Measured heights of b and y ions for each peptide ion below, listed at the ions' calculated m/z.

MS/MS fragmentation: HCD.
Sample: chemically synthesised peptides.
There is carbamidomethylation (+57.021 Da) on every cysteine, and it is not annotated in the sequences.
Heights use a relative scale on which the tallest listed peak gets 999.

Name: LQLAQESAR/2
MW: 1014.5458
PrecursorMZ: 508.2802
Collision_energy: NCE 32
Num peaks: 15
175.119 43 y1+
242.150 561 b2+
246.156 18 y2+
295.648 12 y5++
331.167 11 y6++
333.188 88 y3+
355.234 74 b3+
387.709 6 y7++
426.271 10 b4+
451.738 12 y8++
462.231 105 y4+
590.289 194 y5+
661.326 498 y6+
774.410 999 y7+
902.469 46 y8+

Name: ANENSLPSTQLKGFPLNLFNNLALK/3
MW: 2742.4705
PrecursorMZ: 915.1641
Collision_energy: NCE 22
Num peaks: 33
147.113 14 y1+
186.087 57 b2+
260.197 9 y2+
315.130 58 b3+
331.234 12 y3+
429.173 39 b4+
516.205 48 b5+
628.872 122 y11++
629.289 164 b6+
672.404 15 y6+
702.406 5 y12++
726.342 7 b7+
744.378 58 b14++
794.964 19 y14++
819.472 38 y7+
849.446 18 b16++
851.506 22 y15++
906.468 22 b17++
932.556 18 y8+
963.010 17 b18++
966.059 13 y17++
1009.575 26 y18++
1046.599 26 y9+
1058.102 999 y19++
1114.644 79 y20++
1158.160 81 y21++
1159.683 19 y10+
1207.129 16 b22++
1215.181 67 y22++
1256.736 102 y11+
1279.703 33 y23++
1460.826 15 y13+
1487.749 28 b14+

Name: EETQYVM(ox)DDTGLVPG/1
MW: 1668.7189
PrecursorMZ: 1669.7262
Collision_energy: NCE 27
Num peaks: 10
488.199 78 b4+
651.262 257 b5+
750.330 430 b6+
897.366 189 b7+
1012.393 113 b8+
1127.420 239 b9+
1228.467 386 b10+
1285.489 499 b11+
1398.573 956 b12+
1497.641 999 b13+

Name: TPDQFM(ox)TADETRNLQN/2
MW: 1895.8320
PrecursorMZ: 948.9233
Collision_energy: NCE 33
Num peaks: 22
133.061 123 y1+
199.108 372 b2+
261.119 220 y2+
314.135 584 b3+
442.193 864 b4+
589.262 364 b5+
644.347 206 y5+
736.297 147 b6+
745.395 462 y6+
762.325 168 b13++
818.867 127 b14++
874.438 584 y7+
882.896 119 b15++
898.399 216 y15++
989.465 587 y8+
1023.409 74 b9+
1060.502 723 y9+
1161.549 999 y10+
1308.585 420 y11+
1409.600 51 b12+
1455.653 252 y12+
1698.739 89 y14+

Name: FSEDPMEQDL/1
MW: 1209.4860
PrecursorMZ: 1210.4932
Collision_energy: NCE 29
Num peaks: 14
132.102 16 y1+
235.108 47 b2+
247.129 28 y2+
375.187 67 y3+
479.177 179 b4+
504.230 50 y4+
576.230 116 b5+
635.271 31 y5+
707.271 268 b6+
732.323 999 y6+
836.313 494 b7+
847.350 110 y7+
964.372 284 b8+
1079.399 152 b9+

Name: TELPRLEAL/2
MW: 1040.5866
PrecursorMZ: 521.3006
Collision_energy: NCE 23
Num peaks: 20
132.102 108 y1+
203.139 119 y2+
231.098 953 b2+
332.182 7 y3+
344.182 278 b3+
349.713 24 y6++
355.713 5 b6++
406.255 155 y7++
420.235 30 b7++
445.266 6 y4+
455.753 104 b8++
470.777 8 y8++
597.336 10 b5+
601.367 22 y5+
698.420 999 y6+
710.420 23 b6+
811.504 641 y7+
839.462 149 b7+
910.499 182 b8+
940.546 32 y8+

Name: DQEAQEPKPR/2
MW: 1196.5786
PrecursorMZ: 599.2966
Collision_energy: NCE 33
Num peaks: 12
175.119 250 y1+
244.093 846 b2+
272.172 459 y2+
373.135 428 b3+
444.173 190 b4+
477.754 197 y8++
497.319 999 y4+
572.231 129 b5+
626.362 390 y5+
754.421 320 y6+
825.458 558 y7+
954.500 560 y8+

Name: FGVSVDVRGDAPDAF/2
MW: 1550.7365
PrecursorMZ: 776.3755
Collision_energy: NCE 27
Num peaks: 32
166.086 247 y1+
205.097 547 b2+
237.123 226 y2+
304.166 340 b3+
352.150 23 y3+
391.198 210 b4+
449.203 843 y4+
490.266 61 b5+
516.759 21 b10++
520.240 151 y5+
552.278 97 b11++
581.280 14 y11++
600.804 43 b12++
605.293 81 b6+
624.796 35 y12++
658.318 390 b13++
674.331 34 y13++
692.289 34 y7+
693.836 310 b14++
848.390 191 y8+
860.462 130 b8+
917.484 26 b9+
947.458 355 y9+
1032.511 383 b10+
1062.485 724 y10+
1103.548 999 b11+
1161.553 301 y11+
1248.585 801 y12+
1315.628 184 b13+
1347.654 64 y13+
1386.665 147 b14+
1404.675 67 y14+